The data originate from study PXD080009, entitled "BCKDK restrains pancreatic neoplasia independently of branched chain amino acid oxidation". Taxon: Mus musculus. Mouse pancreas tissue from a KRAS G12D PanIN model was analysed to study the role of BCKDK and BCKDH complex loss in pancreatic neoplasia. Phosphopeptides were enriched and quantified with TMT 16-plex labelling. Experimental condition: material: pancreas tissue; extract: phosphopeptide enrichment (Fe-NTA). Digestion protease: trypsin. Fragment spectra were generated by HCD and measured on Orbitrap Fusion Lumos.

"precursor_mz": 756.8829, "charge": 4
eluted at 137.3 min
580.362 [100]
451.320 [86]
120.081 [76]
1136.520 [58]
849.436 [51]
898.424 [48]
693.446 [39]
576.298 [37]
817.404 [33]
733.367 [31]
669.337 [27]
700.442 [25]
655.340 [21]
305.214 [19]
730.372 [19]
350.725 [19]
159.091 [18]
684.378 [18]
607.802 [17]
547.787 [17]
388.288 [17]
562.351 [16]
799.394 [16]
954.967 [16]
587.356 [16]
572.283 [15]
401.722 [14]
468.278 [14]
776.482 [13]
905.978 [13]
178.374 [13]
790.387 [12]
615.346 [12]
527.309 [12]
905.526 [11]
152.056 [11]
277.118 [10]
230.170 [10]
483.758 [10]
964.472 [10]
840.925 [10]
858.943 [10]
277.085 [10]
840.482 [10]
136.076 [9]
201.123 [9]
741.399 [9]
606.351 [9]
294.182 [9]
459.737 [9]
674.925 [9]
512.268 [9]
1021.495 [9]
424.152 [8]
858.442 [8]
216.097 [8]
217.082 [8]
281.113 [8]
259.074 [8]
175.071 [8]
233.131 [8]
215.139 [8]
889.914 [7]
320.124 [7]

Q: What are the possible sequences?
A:
  [+304.2071]-RGS[+79.9663]LPAGAGWQNTDLFEM[+15.9949]IEK[+304.2071], high

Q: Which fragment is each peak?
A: [(120.081, "imm F"), (159.091, "imm W"), (216.097, "internal NT"), (217.082, "internal TD"), (259.074, "internal EM[+15.9949]-H2O"), (277.085, "internal EM[+15.9949]"), (277.118, "internal FE"), (294.182, "b3-H3PO4 2+"), (305.214, "intact tag"), (350.725, "b4-H3PO4 2+"), (424.152, "internal FEM[+15.9949]"), (451.320, "y1"), (483.758, "b6 2+"), (512.268, "b7 2+"), (527.309, "b9-H3PO4 2+"), (547.787, "b8 2+"), (562.351, "y2-H2O"), (576.298, "b9 2+"), (580.362, "y2"), (587.356, "b3-H3PO4"), (615.346, "y7 2+"), (669.337, "b10 2+"), (684.378, "b11-H3PO4 2+"), (693.446, "y3"), (700.442, "b4-H3PO4"), (733.367, "b11 2+"), (741.399, "b12-H3PO4 2+"), (776.482, "y4-CH4SO"), (790.387, "b12 2+"), (840.482, "y4"), (849.436, "b14-H3PO4 2+"), (889.914, "b14-NH3 2+"), (898.424, "b14 2+"), (905.526, "y5-CH4SO"), (905.978, "b15-H3PO4 2+"), (954.967, "b15 2+"), (1021.495, "y15-NH3 2+")]

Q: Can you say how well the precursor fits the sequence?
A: That is an error of -1.6 ppm, since the calculated m/z is 756.8841.